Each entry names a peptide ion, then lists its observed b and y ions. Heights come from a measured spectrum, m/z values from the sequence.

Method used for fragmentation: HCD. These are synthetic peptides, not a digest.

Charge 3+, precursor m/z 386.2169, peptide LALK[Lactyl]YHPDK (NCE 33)
* 147.113[23] y1
* 185.128[30] b2
* 248.629[1] y4++
* 262.140[27] y2
* 330.161[1] y5++
* 359.193[100] y3
* 430.219[8] y6++
* 486.761[3] y7++
* 496.251[17] y4
* 659.315[21] y5
* 859.431[38] y6
* 972.515[3] y7

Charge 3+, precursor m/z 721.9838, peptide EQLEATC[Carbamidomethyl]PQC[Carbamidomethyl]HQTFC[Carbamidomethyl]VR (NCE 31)
* 175.119[30] y1
* 258.108[77] b2
* 274.187[9] y2
* 371.193[11] b3
* 434.218[13] y3
* 474.229[6] y7++
* 500.235[5] b4
* 571.272[3] b5
* 581.286[17] y4
* 618.274[4] y9++
* 666.800[100] y10++
* 672.320[2] b6
* 682.334[26] y5
* 746.816[35] y11++
* 792.333[2] b13++
* 797.340[46] y12++
* 810.393[16] y6
* 832.858[61] y13++
* 897.379[50] y14++
* 929.403[1] b8
* 947.452[29] y7
* 953.922[12] y15++
* 1057.462[6] b9
* 1107.482[18] y8
* 1235.541[6] y9
* 1332.594[42] y10
* 1492.624[5] y11

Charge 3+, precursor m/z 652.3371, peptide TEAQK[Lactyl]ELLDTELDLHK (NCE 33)
* 147.113[15] y1
* 231.098[84] b2
* 284.172[35] y2
* 302.135[12] b3
* 313.187[4] y5++
* 315.658[3] b5++
* 380.180[5] b6++
* 397.256[26] y3
* 428.232[9] y7++
* 430.193[12] b4
* 436.722[3] b7++
* 485.746[6] y8++
* 512.283[19] y4
* 542.288[4] y9++
* 598.830[2] y10++
* 625.367[38] y5
* 630.309[14] b5
* 663.351[5] y11++
* 754.409[28] y6
* 759.352[37] b6
* 763.409[14] y12++
* 827.438[4] y13++
* 855.457[45] y7
* 862.957[3] y14++
* 872.436[14] b7
* 970.484[100] y8
* 1083.568[48] y9
* 1196.652[25] y10
* 1325.695[19] y11
* 1525.811[11] y12

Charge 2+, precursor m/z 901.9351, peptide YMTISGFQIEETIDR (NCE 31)
* 175.119[100] y1
* 290.146[5] y2
* 295.111[28] b2
* 396.159[38] b3
* 403.230[4] y3
* 502.256[25] y8++
* 504.278[25] y4
* 604.301[16] y10++
* 633.320[18] y5
* 647.817[1] y11++
* 653.296[25] b6
* 762.363[29] y6
* 820.403[9] y14++
* 1003.505[13] y8
* 1150.574[17] y9
* 1207.595[23] y10
* 1294.627[43] y11
* 1407.711[12] y12
* 1508.759[7] y13